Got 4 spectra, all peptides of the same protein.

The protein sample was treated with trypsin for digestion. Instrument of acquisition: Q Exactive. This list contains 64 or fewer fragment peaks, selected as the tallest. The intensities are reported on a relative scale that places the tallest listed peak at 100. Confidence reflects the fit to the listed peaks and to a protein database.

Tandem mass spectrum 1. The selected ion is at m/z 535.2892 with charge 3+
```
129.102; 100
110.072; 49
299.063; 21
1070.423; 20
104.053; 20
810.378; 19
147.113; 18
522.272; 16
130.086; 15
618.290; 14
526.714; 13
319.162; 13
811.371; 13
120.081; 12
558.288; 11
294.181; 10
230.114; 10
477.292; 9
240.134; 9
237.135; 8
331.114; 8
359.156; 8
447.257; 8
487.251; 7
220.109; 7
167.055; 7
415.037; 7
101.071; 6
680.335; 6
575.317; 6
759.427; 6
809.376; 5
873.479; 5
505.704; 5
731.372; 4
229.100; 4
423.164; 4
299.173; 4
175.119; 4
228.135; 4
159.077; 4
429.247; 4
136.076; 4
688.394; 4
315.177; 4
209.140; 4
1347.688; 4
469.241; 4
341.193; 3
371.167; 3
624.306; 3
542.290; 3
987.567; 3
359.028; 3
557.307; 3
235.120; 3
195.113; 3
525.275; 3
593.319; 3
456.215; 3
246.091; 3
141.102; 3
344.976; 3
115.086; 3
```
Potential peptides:
1) KTQEMINALQKGDK: confident, 98%
Fragment matches: 147.113 is y1; 319.162 is y3; 447.257 is y4; 575.317 is y5; 688.394 is y6; 759.427 is y7; 873.479 is y8; 487.251 is b4; 618.290 is b5; 731.372 is b6; 129.102 is y1-H2O; 130.086 is y1-NH3; 429.247 is y4-H2O; 557.307 is y5-H2O; 558.288 is y5-NH3; 469.241 is b4-H2O; 235.120 is b4-H2O++; 299.173 is INA internal; 359.156 is TQE internal; 101.071 is imm(Q); 104.053 is imm(M)

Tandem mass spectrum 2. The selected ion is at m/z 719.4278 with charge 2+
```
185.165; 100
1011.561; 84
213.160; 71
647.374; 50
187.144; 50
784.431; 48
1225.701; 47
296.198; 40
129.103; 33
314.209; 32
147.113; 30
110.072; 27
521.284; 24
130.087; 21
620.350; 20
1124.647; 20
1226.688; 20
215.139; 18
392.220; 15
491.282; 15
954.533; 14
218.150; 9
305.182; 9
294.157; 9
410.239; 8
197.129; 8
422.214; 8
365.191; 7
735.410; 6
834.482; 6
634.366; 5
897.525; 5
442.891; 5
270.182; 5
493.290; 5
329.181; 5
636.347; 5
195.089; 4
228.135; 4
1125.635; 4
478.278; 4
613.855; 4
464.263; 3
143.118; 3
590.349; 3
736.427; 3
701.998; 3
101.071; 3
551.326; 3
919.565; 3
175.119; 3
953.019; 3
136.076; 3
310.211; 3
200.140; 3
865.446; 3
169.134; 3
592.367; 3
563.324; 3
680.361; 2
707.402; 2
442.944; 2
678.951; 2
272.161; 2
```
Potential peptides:
1) VITIGGIHGVVSSAK: confident, 99%
Fragment matches: 147.113 is y1; 218.150 is y2; 305.182 is y3; 392.220 is y4; 491.282 is y5; 590.349 is y6; 647.374 is y7; 784.431 is y8; 897.525 is y9; 954.533 is y10; 1011.561 is y11; 1124.647 is y12; 1225.701 is y13; 213.160 is b2; 314.209 is b3; 129.103 is y1-H2O; 130.087 is y1-NH3; 200.140 is y2-H2O; 296.198 is b3-H2O; 185.165 is a2; 187.144 is IT-CO internal; 195.089 is HG internal; 197.129 is IT-H2O internal; 215.139 is IT internal; 228.135 is IGG internal; 272.161 is TIG internal; 294.157 is HGV internal; 329.181 is TIGG internal; 365.191 is GGIH internal; 110.072 is imm(H)

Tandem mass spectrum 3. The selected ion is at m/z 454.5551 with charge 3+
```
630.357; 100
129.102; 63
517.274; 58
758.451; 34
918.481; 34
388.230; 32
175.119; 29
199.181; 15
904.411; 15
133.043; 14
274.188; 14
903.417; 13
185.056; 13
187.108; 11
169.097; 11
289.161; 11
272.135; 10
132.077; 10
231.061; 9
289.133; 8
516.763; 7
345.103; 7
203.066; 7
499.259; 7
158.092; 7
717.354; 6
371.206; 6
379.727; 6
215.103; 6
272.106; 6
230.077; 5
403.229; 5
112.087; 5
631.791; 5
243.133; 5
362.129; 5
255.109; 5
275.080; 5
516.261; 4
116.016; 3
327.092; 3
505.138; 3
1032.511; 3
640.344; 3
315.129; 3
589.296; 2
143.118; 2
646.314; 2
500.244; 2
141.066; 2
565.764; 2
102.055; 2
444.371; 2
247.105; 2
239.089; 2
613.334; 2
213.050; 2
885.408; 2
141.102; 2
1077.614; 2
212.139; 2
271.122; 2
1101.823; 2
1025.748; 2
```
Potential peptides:
1) VDDNC(+57.02)KLEVNR: confident, 99%
Fragment matches: 175.119 is y1; 289.161 is y2; 388.230 is y3; 517.274 is y4; 630.357 is y5; 758.451 is y6; 379.727 is y6++; 918.481 is y7; 516.763 is y8++; 631.791 is y10++; 215.103 is b2; 158.092 is y1-NH3; 272.135 is y2-NH3; 371.206 is y3-NH3; 499.259 is y4-H2O; 500.244 is y4-NH3; 613.334 is y5-NH3; 565.764 is y9-NH3++; 187.108 is a2; 203.066 is DD-CO internal; 230.077 is DN internal; 231.061 is DD internal; 243.133 is LE internal; 275.080 is NC(+57.02) internal; 289.133 is C(+57.02)K internal; 345.103 is DDN internal; 505.138 is DDNC(+57.02) internal; 516.261 is NC(+57.02)KL internal; 102.055 is imm(E); 112.087 is imm(R-NH3); 133.043 is imm(C(cam))
Likely also present: LITKGEAGADEVR (3+, m/z 453.58): 274.188 is y2; 403.229 is y3; 589.296 is y5; 646.314 is y6; 717.354 is y7; 903.417 is y9

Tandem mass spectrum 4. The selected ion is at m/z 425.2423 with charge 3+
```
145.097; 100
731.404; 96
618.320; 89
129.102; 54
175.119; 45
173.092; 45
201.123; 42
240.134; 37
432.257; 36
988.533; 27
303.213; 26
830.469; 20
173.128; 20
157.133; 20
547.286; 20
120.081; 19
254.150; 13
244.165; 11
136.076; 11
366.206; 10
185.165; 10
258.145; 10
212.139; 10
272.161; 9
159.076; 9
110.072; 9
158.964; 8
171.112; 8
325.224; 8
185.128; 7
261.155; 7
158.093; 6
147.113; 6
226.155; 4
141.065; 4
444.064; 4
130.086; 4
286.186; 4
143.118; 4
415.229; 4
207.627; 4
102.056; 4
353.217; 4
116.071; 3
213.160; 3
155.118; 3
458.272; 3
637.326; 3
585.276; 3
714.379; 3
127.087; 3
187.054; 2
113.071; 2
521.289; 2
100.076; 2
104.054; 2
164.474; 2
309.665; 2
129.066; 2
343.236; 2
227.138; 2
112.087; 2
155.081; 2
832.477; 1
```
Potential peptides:
1) TAIGTVIADEKR: confident, 99%
Fragment matches: 175.119 is y1; 303.213 is y2; 432.257 is y3; 547.286 is y4; 618.320 is y5; 309.665 is y5++; 731.404 is y6; 366.206 is y6++; 830.469 is y7; 988.533 is y9; 173.092 is b2; 158.093 is y1-NH3; 286.186 is y2-NH3; 415.229 is y3-NH3; 207.627 is y3-H2O++; 714.379 is y6-NH3; 155.081 is b2-H2O; 145.097 is a2; 141.065 is GT-H2O internal; 143.118 is IG-CO internal; 157.133 is AI-CO internal; 159.076 is GT internal; 171.112 is IG internal; 173.128 is TV-CO internal; 185.128 is AI internal; 185.165 is VI-CO internal; 201.123 is TV internal; 213.160 is VI internal; 240.134 is EK-H2O internal; 254.150 is IGT-H2O internal; 258.145 is EK internal; 272.161 is IGT internal; 102.056 is imm(E); 112.087 is imm(R-NH3)

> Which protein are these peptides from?
Sec translocon accessory complex subunit YajC (yajC, A0A0B7GY68, Treponema phagedenis).

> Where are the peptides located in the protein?
KTQEMINALQKGDK (42-55), VITIGGIHGVVSSAK (56-70), VDDNCKLEVNR (78-88), TAIGTVIADEKR (89-100).

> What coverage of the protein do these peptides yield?
covered=52; length=139 residues; coverage=37%